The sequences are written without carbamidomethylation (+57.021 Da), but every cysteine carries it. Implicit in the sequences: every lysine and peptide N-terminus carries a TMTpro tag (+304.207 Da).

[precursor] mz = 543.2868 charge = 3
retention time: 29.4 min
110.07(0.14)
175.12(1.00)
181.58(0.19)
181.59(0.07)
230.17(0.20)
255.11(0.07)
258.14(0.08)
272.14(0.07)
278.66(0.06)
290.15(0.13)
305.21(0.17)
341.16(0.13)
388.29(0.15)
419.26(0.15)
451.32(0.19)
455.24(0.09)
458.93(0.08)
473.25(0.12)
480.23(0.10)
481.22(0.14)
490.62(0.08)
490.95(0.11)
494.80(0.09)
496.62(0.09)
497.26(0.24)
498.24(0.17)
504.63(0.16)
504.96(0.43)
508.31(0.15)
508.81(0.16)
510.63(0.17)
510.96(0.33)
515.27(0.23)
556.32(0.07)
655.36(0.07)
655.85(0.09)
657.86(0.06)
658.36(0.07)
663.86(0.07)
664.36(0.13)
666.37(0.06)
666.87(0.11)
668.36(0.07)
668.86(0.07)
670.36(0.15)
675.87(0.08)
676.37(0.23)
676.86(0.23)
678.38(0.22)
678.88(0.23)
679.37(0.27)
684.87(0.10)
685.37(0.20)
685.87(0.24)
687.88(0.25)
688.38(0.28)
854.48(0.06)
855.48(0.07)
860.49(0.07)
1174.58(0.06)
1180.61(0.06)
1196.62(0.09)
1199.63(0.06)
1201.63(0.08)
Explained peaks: y1 175.12; y2 290.15; b3²⁺ 508.31; y2-H2O 272.14; y4-H3PO4 515.27; y4-H3PO4²⁺ 258.14; b6-H3PO4²⁺ 678.38; precursor-H3PO4³⁺ 510.63; cleaved tag 305.21; b3²⁺ M+1 508.81; b6-H3PO4²⁺ M+1 678.88
Sequence: YKDS[+79.9663]RDR
Chance of being right: 0.95
Mass error: +0.6 ppm
Matched intensity: 27%
Cleavages seen: 3 of 6
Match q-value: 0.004
Organism: Plasmodium falciparum
Stretches of unproven order: Y1-D3, S4-R5

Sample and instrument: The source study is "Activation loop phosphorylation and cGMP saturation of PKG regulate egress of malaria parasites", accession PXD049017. The sample originates from Plasmodium falciparum 3D7. Recorded for this sample: strain: 3D7; material: schizonts; treatment: compound 2 for 2 h then washout for 15 min; extract: phosphopeptides (SMOAC TiO2 and Fe-NTA), high pH reversed-phase fraction; tmt mix: PKG-GFP control, pkg T695A and pkg T695E lines (rapamycin treated), 3 biological x 2 technical replicates; fraction: 4. Proteins were proteolysed with trypsin. Instrument = Orbitrap Eclipse; fragmentation = HCD.